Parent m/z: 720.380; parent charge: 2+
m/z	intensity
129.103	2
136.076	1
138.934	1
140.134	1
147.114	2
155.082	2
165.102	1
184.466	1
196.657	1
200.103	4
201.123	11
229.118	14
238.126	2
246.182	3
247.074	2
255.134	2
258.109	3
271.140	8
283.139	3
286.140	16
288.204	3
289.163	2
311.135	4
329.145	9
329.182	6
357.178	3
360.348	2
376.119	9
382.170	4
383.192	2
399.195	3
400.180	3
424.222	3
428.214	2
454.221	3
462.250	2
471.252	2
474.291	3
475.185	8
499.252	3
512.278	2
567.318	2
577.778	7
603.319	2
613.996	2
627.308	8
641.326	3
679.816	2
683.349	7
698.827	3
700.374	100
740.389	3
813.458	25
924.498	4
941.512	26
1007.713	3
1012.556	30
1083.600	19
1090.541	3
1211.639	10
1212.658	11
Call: VEGAAAQLPSLNNR [90%]
Calculated monoisotopic mass: 1438.7528 Da
Bond coverage: 9 of 13
Species: Homo sapiens
Stretches of unproven order: V1-E2, S10-N12, N13-R14
Peak assignments:
200.103,int. AQ
201.123,a2
229.118,b2
258.109,int. EGA
271.140,int. AAQ
286.140,b3
289.163,y2
329.145,int. EGAA
329.182,a4
357.178,b4
428.214,b5
462.250,y8-H2O++
499.252,b6
603.319,y5
627.308,b7
683.349,y6-NH3
700.374,y6
740.389,b8
813.458,y7
924.498,y8-NH3
941.512,y8
1012.556,y9
1083.600,y10
1211.639,y12

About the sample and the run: The sample comes from Homo sapiens. The peptides result from digestion with trypsin. Fragmentation was done with HCD.